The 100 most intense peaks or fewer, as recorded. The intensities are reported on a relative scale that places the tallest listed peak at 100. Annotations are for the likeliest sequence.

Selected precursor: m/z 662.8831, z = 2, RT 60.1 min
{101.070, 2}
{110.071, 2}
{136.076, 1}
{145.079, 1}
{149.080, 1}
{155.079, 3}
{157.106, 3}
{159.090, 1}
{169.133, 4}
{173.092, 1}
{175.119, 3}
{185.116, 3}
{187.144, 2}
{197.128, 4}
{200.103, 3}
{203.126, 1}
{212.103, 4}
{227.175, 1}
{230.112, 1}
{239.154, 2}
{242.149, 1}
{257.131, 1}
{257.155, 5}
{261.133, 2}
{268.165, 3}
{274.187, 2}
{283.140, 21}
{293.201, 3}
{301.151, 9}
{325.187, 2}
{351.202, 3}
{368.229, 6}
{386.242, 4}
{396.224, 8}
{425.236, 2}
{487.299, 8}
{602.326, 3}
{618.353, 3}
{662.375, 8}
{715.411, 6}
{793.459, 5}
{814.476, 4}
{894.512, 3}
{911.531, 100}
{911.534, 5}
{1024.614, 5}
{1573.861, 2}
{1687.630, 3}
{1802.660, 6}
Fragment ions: 175.12 -> y1 +R, 487.30 -> y4 +LAQ, 602.33 -> y5 +D, 715.41 -> y6 +L, 814.48 -> y7 +V, 911.53 -> y8 +P, 1024.61 -> y9 +I, 200.10 -> b3 +AAG, 301.15 -> b4 +T, 894.51 -> y8-NH3, 283.14 -> b4-H2O, 396.22 -> b5-H2O, 169.13 -> internal PV-CO, 197.13 -> internal PV, 212.10 -> internal AGT-H2O, 230.11 -> internal AGT, 101.07 -> immonium Q
Proposed peptide: AAGTIPVLDLAQR
Estimated confidence: high
Modifications: none | Formula: C58H101N17O18 | Monoisotopic mass: 1323.7510 Da | Precursor error: +0.5 ppm | Measured neutral mass: 1323.752 Da

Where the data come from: The origin of the sample is Acipenser baerii. Proteolytic enzyme: trypsin. MS used: Orbitrap Exploris 480.